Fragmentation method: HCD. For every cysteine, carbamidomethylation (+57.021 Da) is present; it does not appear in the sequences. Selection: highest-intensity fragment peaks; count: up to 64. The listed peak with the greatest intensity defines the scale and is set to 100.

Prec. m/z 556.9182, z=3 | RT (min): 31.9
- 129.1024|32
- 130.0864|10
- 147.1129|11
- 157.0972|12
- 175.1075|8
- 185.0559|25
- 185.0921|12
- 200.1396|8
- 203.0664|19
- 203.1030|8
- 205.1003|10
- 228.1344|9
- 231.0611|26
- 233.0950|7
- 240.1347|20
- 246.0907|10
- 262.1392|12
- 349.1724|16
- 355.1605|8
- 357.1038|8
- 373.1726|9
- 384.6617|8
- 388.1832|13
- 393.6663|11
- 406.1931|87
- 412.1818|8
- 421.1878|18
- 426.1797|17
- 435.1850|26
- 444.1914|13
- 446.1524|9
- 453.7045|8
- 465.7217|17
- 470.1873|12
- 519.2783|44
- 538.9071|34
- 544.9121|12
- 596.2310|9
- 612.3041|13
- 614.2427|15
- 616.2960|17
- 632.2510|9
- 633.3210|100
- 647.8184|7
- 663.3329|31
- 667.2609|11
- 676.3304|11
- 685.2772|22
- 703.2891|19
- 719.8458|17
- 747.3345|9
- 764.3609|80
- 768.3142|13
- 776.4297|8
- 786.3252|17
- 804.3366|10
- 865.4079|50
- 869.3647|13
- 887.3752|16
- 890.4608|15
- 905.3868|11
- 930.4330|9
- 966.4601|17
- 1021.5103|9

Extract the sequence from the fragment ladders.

Given a precursor m/z of 556.9182 and a charge of 3+, the neutral mass equals 1667.733 Da.

The y ions, taken from the C-terminus, build up from water plus a proton (19.018):
y1 147.1129: +128.0951 = K
y2 262.1392: +115.0263 = D
y3 349.1724: +87.0332 = S
y4 406.1931: +57.0207 = G
y5 519.2783: +113.0852 = L/I
y6 633.3210: +114.0427 = N
y7 764.3609: +131.0399 = M
y8 865.4079: +101.0470 = T
y9 966.4601: +101.0522 = T
MH+ - last y ion: 702.28 = a gap (residues unknown)

b ions: N-terminus first, starting mass one proton (1.007):
b(n) 373.1726: +372.1653 = possibly W + W
b(n) 632.2510: +259.0784 = a gap (residues unknown)
b(n) 703.2891: +71.0381 = A
b(n) 804.3366: +101.0475 = T
b(n) 905.3868: +101.0502 = T

Putting the steps together: <372.1653><259.0784>ATTMNLGSDK. This is not a full sequence. L = Leu or Ile.

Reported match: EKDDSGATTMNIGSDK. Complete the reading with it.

EKD accounts for the 372.1653 gap (calc. 372.164).
DSG accounts for the 259.0784 gap (calc. 259.080).
The whole peptide comes to 1667.731 Da, against 1667.733 measured.

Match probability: 99%
Peak identities: y1 (147.11); y2 (262.14); y3 (349.17); y4 (406.19); y5 (519.28); y6 (633.32); y7 (764.36); y8 (865.41); y9 (966.46); b3 (373.17); b6 (632.25); b7 (703.29); b8 (804.34); b9 (905.39); y1-H2O (129.10); y1-NH3 (130.09); y4-H2O (388.18); y6-NH3 (616.30); y7-NH3 (747.33); b2-H2O (240.13); b3-H2O (355.16); b4-H2O (470.19); b6-H2O (614.24); b7-H2O (685.28); b8-H2O (786.33); b8-H2O 2+ (393.67); b9-H2O (887.38); b9-H2O 2+ (444.19); internal TT-CO (175.11); internal DS-H2O (185.06); internal TT-H2O (185.09); internal NI-CO (200.14); internal DS (203.07); internal TT (203.10); internal TM-CO (205.10); internal NI (228.13); internal DD (231.06); internal TM (233.10); internal MN (246.09)